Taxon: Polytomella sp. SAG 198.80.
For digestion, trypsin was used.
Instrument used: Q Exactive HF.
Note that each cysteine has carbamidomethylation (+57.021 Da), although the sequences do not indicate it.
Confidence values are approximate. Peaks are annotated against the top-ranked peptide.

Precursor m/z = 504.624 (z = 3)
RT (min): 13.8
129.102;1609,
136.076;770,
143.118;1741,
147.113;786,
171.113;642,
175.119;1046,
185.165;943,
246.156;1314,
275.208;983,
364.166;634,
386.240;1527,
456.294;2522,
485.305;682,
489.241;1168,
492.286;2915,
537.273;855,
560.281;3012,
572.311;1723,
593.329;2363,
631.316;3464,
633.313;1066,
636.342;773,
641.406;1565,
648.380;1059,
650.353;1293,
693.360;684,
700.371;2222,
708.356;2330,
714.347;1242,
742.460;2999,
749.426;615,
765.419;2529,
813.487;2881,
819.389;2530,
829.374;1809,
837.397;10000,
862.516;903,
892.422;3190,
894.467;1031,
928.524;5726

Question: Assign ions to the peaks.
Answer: {"928.524": "y9", "742.460": "y7", "813.487": "y8", "456.294": "y4", "572.311": "y11 2+", "641.406": "y6", "650.353": "y13 2+", "175.119": "y1", "185.165": "a2"}

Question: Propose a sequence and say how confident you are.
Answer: VIGVSQDATGKPALR, probability 0.99

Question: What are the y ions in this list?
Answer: y1, y4, y6, y7, y8, y9, y11 and y13.

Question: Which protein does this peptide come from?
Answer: Glycine cleavage system P-protein N-terminal domain-containing protein (PPAR00522_LOCUS19934, A0A7S0VS26, Polytomella parva), residues 396 to 410.

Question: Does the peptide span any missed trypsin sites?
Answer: No.

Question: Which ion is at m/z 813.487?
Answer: m/z 813.487 represents y8, namely the last 8 residues (ATGKPALR), charge 1+.